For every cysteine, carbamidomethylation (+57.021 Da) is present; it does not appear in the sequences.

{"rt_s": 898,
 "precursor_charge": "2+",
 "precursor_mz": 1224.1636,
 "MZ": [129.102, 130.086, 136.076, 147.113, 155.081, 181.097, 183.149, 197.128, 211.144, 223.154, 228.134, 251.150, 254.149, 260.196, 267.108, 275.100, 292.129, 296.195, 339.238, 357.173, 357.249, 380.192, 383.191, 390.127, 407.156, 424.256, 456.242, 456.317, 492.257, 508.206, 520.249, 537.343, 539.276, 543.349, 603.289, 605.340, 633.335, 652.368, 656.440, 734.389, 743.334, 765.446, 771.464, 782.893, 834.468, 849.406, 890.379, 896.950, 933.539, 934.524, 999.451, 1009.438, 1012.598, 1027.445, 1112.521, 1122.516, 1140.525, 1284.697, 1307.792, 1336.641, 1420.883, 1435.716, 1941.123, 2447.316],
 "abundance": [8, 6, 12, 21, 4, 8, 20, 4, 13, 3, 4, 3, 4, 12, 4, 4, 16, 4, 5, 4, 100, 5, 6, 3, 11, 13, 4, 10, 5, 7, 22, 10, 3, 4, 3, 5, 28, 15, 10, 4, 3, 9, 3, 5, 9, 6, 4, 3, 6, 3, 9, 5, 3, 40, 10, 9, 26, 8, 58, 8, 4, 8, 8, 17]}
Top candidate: YQDTPGVEHIPVVQIDLSVPLK
Certainty: very strong, 99%
PTMs: none | Molecular formula: C112H179N27O34 | Bond coverage: 15 of 21 | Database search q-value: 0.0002
Explained peaks:
y1-H2O: 129.102
y1-NH3: 130.086
imm Y: 136.076
y1: 147.113
int(PG): 155.081
int(IP-CO): 183.149
int(PV): 197.128
int(IP): 211.144
int(HI-CO): 223.154
int(VQ): 228.134
int(HI): 251.150
int(PGV): 254.149
y2: 260.196
int(EH): 267.108
b2-NH3: 275.100
b2: 292.129
int(PVV): 296.195
y3-H2O: 339.238
int(QID): 357.173
y3: 357.249
int(EHI): 380.192
int(PGVE): 383.191
b3-NH3: 390.127
b3: 407.156
int(PVVQ): 424.256
int(VQID): 456.242
y4: 456.317
b4: 508.206
int(PGVEH): 520.249
int(PVVQI): 537.343
y5: 543.349
int(PGVEHI): 633.335
int(PVVQID): 652.368
y6: 656.440
b7-H2O: 743.334
y7: 771.464
b8: 890.379
a9: 999.451
b9-H2O: 1009.438
y9: 1012.598
b9: 1027.445
b10-H2O: 1122.516
b10: 1140.525
y12: 1307.792
b12: 1336.641
y13: 1420.883
b13: 1435.716
p: 2447.316

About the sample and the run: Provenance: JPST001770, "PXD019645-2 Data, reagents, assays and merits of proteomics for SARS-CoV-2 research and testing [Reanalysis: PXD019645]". Proteins were proteolysed with trypsin. Instrument | Orbitrap Fusion Lumos.